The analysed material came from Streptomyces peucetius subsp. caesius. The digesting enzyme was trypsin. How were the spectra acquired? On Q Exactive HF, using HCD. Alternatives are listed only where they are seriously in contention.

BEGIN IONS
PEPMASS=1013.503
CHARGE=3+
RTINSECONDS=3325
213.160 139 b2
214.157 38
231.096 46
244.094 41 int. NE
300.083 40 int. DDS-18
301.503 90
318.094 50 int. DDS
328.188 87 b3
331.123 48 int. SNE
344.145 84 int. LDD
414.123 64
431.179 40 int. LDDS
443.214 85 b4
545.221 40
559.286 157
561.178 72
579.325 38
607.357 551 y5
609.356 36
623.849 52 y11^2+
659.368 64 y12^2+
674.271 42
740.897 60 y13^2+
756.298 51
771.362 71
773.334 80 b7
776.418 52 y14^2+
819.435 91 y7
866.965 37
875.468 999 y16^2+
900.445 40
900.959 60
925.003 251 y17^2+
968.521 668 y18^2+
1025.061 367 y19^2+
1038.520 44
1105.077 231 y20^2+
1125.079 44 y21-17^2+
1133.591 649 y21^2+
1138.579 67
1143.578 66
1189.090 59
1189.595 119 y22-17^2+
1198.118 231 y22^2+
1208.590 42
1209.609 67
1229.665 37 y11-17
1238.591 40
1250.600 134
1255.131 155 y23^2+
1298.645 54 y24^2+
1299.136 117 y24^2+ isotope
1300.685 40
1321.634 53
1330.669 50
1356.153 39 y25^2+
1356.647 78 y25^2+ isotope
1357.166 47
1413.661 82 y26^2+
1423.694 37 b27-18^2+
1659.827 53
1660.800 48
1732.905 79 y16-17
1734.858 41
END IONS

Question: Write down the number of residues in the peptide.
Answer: Its length is 28 residues.

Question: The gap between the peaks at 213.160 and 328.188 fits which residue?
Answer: For a gap of 115.028, the match is aspartate (D), with residue mass 115.027.

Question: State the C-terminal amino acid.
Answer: Arginine (R).

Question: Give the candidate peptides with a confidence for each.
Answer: VLDDSNEGC(cam)LSVPTAYASLARPDYAVVR, 99%

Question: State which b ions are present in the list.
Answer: b2, b3, b4 and b7.